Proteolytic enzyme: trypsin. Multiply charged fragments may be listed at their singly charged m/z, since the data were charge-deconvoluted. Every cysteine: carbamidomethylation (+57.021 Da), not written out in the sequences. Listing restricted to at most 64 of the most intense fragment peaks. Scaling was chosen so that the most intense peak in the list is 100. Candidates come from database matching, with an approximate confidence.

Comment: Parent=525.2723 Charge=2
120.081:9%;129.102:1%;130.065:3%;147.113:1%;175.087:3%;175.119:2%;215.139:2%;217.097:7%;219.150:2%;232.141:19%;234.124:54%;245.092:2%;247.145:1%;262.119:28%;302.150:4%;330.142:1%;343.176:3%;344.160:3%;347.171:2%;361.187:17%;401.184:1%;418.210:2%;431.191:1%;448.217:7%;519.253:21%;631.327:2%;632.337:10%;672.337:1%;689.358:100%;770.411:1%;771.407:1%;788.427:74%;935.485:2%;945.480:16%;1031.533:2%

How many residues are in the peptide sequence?
Length: 10 residues.

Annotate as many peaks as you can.
120.081: imm F
175.119: y1
219.150: internal FV-CO
232.141: y2
234.124: a2
245.092: b2-NH3
247.145: internal FV
262.119: b2
330.142: y3-NH3
343.176: b3-H2O
344.160: b3-NH3
347.171: y3
361.187: b3
401.184: b4-NH3
418.210: b4
431.191: y4-NH3
448.217: y4
519.253: y5
632.337: y6
672.337: y7-NH3
689.358: y7
770.411: y8-H2O
771.407: y8-NH3
788.427: y8

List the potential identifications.
NFVGLATDGR
Match confidence: very high, 99%